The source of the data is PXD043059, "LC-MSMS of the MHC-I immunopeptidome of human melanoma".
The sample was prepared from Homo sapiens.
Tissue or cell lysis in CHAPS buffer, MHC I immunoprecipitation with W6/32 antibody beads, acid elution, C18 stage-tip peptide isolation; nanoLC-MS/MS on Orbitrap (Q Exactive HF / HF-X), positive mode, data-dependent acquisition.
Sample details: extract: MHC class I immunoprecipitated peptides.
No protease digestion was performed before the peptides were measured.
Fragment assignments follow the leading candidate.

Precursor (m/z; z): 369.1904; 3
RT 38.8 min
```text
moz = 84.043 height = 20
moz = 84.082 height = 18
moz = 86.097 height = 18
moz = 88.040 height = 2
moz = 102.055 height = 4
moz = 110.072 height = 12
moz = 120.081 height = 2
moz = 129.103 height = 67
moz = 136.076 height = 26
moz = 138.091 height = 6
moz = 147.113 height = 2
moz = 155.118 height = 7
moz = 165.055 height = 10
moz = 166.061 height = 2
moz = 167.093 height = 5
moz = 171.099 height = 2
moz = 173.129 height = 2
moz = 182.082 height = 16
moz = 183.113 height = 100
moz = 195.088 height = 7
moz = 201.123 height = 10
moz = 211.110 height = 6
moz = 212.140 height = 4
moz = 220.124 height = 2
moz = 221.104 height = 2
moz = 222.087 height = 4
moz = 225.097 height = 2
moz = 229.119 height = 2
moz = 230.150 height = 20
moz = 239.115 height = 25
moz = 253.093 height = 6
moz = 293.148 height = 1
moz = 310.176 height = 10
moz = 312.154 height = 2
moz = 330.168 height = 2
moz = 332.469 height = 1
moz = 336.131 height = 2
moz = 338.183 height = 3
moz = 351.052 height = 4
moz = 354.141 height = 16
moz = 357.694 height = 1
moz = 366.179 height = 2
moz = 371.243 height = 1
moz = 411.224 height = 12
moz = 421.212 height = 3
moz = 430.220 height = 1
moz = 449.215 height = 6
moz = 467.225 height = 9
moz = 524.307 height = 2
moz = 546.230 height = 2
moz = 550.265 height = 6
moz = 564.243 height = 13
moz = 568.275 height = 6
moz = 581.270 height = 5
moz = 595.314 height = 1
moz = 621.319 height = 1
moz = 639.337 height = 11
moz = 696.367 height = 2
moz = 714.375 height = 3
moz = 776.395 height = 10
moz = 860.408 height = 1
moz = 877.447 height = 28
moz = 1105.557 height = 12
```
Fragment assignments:
182.082	y1+
310.176	y2+
411.224	y3+
524.307	y4+
639.337	y5+
776.395	y6+
877.447	y7+
229.119	b2+
330.168	b3+
467.225	b4+
293.148	y2-NH3+
621.319	y5-H2O+
860.408	y7-NH3+
430.220	y7-H2O++
211.110	b2-H2O+
312.154	b3-H2O+
449.215	b4-H2O+
564.243	b5-H2O+
102.055	a1+
201.123	a2+
1105.557	precursor+
336.131	THD-H2O internal
338.183	VTH internal
354.141	THD internal
366.179	HDI internal
84.082	immonium K-NH3
86.097	immonium L/I
88.040	immonium D
110.072	immonium H
136.076	immonium Y
Candidate sequences:
- EVTHDITKY, probability 99%
Theoretical neutral mass: 1104.5451 Da; Explained intensity: 44%; Backbone bonds with an ion: 7 of 8; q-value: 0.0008; Organism: Homo sapiens; Precursor neutral mass: 1104.549 Da